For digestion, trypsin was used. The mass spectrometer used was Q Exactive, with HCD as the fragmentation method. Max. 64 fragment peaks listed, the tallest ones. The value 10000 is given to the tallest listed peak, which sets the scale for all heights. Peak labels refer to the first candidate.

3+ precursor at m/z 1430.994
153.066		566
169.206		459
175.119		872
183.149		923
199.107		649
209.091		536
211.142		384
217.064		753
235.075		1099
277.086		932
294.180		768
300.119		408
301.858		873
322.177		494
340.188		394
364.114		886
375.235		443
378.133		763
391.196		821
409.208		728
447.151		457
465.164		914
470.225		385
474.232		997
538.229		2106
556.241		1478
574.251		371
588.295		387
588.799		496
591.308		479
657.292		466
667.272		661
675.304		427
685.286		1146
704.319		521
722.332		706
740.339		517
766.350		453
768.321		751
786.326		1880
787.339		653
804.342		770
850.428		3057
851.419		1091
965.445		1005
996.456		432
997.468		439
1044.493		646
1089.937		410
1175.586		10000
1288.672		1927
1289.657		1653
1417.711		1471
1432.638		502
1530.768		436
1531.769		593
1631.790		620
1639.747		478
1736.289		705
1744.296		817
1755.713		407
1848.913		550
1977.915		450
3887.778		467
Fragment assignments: 175.119 = y1, 183.149 = PI-28 internal, 199.107 = a2, 209.091 = b2-18, 211.142 = PI internal, 217.064 = SM[Oxidation]-18 internal, 235.075 = SM[Oxidation] internal, 277.086 = M[Oxidation]E internal, 322.177 = b3-18, 340.188 = b3, 364.114 = SM[Oxidation]E internal, 375.235 = y3, 378.133 = M[Oxidation]ET internal, 409.208 = b4-18, 465.164 = SM[Oxidation]ET internal, 556.241 = b5-18, 574.251 = b5, 588.295 = y11^2, 588.799 = y11^2 M+1, 591.308 = y5, 675.304 = PISM[Oxidation]ET internal, 685.286 = b6-18, 740.339 = b7-64, 786.326 = b7-18, 804.342 = b7, 850.428 = y8, 965.445 = y9, 996.456 = b9-18, 997.468 = b9-18 M+1, 1175.586 = y11, 1288.672 = y12, 1417.711 = y13, 1744.296 = y32^2, 3887.778 = y36-64
Putative peptide: EPISM[Oxidation]ETPIGDDEDSHLGDFIEDTTLELPLDSATSESLR
Estimated probability: 90%
Close rivals: none in contention
Modified residues: oxidation on M5
Explained intensity: 65%
Cleavages seen: 11 of 38
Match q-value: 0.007